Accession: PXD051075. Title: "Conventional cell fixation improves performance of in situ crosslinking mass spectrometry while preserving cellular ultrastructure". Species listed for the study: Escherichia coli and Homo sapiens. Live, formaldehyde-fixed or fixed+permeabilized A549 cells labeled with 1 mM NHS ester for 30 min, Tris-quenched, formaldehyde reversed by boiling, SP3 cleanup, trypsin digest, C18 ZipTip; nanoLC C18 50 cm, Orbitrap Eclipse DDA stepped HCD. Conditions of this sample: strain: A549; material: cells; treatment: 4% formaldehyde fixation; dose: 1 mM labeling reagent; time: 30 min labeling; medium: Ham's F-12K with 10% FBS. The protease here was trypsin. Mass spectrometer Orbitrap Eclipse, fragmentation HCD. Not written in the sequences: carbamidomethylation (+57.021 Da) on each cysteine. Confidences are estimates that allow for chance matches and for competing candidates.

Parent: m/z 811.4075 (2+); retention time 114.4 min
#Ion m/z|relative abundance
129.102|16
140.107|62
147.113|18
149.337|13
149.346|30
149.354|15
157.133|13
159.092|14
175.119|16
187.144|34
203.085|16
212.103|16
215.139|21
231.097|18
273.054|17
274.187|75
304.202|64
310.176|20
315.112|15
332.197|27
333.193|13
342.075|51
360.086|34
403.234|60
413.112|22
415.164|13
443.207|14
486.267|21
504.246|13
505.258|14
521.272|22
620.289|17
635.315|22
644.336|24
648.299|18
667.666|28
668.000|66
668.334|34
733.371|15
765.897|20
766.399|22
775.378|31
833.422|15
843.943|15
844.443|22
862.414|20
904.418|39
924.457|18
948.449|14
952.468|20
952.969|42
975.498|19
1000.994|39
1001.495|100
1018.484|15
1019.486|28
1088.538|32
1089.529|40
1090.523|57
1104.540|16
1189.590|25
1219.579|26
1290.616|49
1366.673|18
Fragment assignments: 274.187 = y2, 304.202 = a2, 403.234 = b3, 1290.616 = y11, 904.418 = y8, 1088.538 = y9, 775.378 = y7, 332.197 = b2, 1219.579 = y10, 644.336 = y6, 486.267 = y4, 175.119 = y1, 157.133 = a1
Proposed peptides:
1) K(prop)FAMK(prop)EMGTPDVR 0.90
Calculated mass: 1620.8004 Da
Error: +0.0 ppm
Explained intensity: 27%
Cleavages seen: 9 of 12
From protein: Large ribosomal subunit protein eL31 (RPL31, P62899)
Organism: Homo sapiens